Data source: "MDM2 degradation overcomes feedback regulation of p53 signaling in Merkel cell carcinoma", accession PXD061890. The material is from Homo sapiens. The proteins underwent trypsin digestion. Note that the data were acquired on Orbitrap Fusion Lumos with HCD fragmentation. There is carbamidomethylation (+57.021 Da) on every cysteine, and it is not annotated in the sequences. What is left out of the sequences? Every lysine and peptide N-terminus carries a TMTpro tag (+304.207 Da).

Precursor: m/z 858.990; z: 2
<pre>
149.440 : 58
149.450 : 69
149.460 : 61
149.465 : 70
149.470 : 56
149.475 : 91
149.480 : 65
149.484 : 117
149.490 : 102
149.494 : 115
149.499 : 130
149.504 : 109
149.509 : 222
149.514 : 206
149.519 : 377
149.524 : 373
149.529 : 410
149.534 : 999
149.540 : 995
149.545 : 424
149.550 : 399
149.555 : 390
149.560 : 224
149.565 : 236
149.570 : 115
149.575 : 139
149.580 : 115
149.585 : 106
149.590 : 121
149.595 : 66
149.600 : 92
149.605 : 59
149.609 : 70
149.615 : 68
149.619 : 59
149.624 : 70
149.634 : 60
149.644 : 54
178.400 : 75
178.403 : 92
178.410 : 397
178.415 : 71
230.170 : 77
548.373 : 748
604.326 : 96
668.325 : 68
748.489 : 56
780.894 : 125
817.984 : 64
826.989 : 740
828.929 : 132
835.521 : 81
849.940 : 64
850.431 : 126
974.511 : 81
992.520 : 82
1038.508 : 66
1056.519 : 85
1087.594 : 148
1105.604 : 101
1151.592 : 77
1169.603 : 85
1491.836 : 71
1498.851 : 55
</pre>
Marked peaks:
548.373 y2
826.989 precursor-CH4SO++
1105.604 b8-CH4SO
604.326 b3-CH4SO
1056.519 b7
1169.603 b8
992.520 b7-CH4SO
835.521 y5
1151.592 b8-H2O
668.325 b3
1038.508 b7-H2O
748.489 y4
Proposed sequence: M[Oxidation]TDLTSSIPK (prob. 75%)